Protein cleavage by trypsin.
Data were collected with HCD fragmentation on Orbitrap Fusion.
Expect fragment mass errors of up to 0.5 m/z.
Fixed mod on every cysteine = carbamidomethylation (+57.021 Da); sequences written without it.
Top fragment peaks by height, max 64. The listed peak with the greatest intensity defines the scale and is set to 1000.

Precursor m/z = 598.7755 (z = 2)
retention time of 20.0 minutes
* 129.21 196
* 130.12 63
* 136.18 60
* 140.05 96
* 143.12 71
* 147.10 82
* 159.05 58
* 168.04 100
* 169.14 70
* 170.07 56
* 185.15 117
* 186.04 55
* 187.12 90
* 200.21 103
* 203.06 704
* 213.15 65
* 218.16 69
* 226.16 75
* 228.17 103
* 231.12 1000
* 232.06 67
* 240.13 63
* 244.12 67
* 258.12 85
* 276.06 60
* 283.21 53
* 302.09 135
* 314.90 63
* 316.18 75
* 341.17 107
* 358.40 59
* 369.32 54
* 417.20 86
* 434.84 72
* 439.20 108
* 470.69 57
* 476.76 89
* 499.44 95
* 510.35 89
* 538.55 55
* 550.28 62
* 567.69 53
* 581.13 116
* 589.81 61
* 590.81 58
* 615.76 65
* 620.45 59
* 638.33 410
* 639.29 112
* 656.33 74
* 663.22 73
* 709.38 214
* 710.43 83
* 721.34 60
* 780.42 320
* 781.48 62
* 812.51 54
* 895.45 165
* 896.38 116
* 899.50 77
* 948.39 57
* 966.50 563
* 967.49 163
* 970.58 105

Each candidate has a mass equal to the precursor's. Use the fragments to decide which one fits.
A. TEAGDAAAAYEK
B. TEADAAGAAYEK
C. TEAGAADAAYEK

Chosen: B (TEADAAGAAYEK).

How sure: 0.99
Interpreted peaks: 147.10 = y1, 276.06 = y2, 439.20 = y3, 510.35 = y4, 638.33 = y6, 709.38 = y7, 780.42 = y8, 895.45 = y9, 966.50 = y10, 231.12 = b2, 302.09 = b3, 417.20 = b4, 129.21 = y1-H2O, 258.12 = y2-H2O, 948.39 = y10-H2O, 213.15 = b2-H2O, 203.06 = a2, 589.81 = p-H2O 2+, 136.18 = Y immonium, 639.29 = y6 isotope, 710.43 = y7 isotope, 781.48 = y8 isotope, 896.38 = y9 isotope, 967.49 = y10 isotope